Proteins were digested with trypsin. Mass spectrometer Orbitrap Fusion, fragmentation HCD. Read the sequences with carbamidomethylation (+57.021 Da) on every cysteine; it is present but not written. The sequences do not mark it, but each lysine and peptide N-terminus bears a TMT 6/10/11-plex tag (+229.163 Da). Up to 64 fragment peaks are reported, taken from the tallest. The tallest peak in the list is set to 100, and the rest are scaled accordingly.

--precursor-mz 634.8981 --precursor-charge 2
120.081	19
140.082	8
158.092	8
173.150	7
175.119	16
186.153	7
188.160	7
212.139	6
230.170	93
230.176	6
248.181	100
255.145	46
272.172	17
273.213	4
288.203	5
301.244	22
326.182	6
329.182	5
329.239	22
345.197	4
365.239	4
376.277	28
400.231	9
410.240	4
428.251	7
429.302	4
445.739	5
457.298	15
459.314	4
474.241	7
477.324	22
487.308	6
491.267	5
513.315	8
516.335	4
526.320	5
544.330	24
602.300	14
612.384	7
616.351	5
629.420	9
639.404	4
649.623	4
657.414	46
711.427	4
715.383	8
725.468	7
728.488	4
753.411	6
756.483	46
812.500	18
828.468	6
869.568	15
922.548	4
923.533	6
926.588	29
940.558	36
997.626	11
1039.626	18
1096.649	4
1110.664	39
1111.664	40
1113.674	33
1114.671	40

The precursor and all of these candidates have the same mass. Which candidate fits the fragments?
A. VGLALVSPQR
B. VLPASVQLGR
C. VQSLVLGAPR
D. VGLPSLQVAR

VQSLVLGAPR, labeled C.

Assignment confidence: confident
Peaks accounted for: cleaved tag (230.170); b5 (756.483); b4 (657.414); y2-NH3 (255.145); y9 (940.558); b7 (926.588); b3 (544.330); b1 (329.239); a1 (301.244); y8 (812.500); y2 (272.172); y1 (175.119); b6 (869.568); b2 (457.298); b8 (997.626); a4 (629.420); y4 (400.231); y1-NH3 (158.092); y5 (513.315); y6 (612.384); internal-QSLV (428.251); y7 (725.468); y9-NH3 (923.533); y3-NH3 (326.182); b3-H2O (526.320); internal-QSL (329.182); a2 (429.302); b4-H2O (639.404); a3 (516.335); y9-H2O (922.548); a5 (728.488)